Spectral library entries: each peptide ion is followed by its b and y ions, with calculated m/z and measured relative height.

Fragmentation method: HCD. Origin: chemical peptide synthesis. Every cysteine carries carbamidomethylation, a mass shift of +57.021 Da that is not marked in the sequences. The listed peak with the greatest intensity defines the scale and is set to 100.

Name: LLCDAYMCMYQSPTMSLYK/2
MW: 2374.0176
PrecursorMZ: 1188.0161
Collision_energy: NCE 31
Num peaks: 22
147.113 17 y1
227.175 23 b2
310.176 29 y2
387.206 12 b3
423.260 12 y3
502.233 13 b4
510.292 31 y4
573.270 20 b5
641.333 16 y5
736.333 15 b6
839.433 100 y7
867.374 9 b7
926.465 73 y8
1027.405 6 b8
1054.524 24 y9
1217.587 52 y10
1348.628 24 y11
1508.658 62 y12
1639.699 41 y13
1734.699 8 b14
1802.762 17 y14
1988.826 7 y16

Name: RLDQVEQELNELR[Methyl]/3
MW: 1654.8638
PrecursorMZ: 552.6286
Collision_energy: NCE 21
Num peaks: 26
189.135 11 y1
257.143 4 b4²⁺
273.156 4 y4²⁺
302.219 15 y2
306.677 22 b5²⁺
329.698 18 y5²⁺
371.198 38 b6²⁺
385.219 4 b3
394.219 6 y6²⁺
431.261 16 y3
435.227 21 b7²⁺
458.248 27 y7²⁺
499.749 72 b8²⁺
513.278 56 b4
522.770 11 y8²⁺
545.304 100 y4
556.291 23 b9²⁺
612.346 77 b5
658.388 67 y5
677.833 5 b11²⁺
741.389 61 b6
787.431 45 y6
869.448 20 b7
915.489 34 y7
998.490 42 b8
1044.532 7 y8

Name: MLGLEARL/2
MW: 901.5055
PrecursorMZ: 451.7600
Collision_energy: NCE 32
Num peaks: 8
132.102 5 y1
245.132 9 b2
302.153 6 b3
359.240 14 y3
488.283 14 y4
601.367 6 y5
658.388 100 y6
771.472 22 y7

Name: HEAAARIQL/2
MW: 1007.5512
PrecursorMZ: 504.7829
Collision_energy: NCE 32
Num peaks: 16
132.102 3 y1
260.160 2 y2
267.109 44 b2
318.664 3 b6²⁺
338.146 4 b3
375.206 1 b7²⁺
409.183 3 b4
439.236 7 b8²⁺
480.220 1 b5
529.346 1 y4
600.383 6 y5
636.321 1 b6
671.420 17 y6
742.457 100 y7
871.500 77 y8
877.464 1 b8

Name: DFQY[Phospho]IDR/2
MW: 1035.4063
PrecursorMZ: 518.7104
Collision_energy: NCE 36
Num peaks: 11
175.119 77 y1
263.103 13 b2
290.146 36 y2
387.663 4 y5²⁺
391.161 8 b3
403.230 37 y3
461.197 1 y6²⁺
634.191 1 b4
646.260 100 y4
774.318 42 y5
921.387 1 y6

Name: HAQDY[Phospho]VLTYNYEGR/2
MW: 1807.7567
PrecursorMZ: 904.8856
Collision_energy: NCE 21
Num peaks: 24
175.119 4 y1
209.103 100 b2
232.140 26 y2
337.162 23 b3
361.183 6 y3
452.189 38 b4
524.246 12 y4
638.289 42 y5
695.219 13 b5
794.287 30 b6
800.838 12 y12²⁺
801.353 48 y6
836.356 12 y13²⁺
902.400 58 y7
907.371 50 b7
1008.419 24 b8
1015.484 37 y8
1114.553 16 y9
1171.482 23 b9
1285.525 13 b10
1357.582 19 y10
1472.609 16 y11
1577.631 5 b12
1600.668 6 y12

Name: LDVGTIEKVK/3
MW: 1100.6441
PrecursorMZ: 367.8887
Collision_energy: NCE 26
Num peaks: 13
147.113 15 y1
229.118 22 b2
246.181 9 y2
308.705 4 y5²⁺
359.229 7 y6²⁺
374.276 13 y3
387.740 30 y7²⁺
437.274 21 y8²⁺
494.787 28 y9²⁺
503.319 32 y4
616.403 26 y5
717.451 20 y6
774.472 100 y7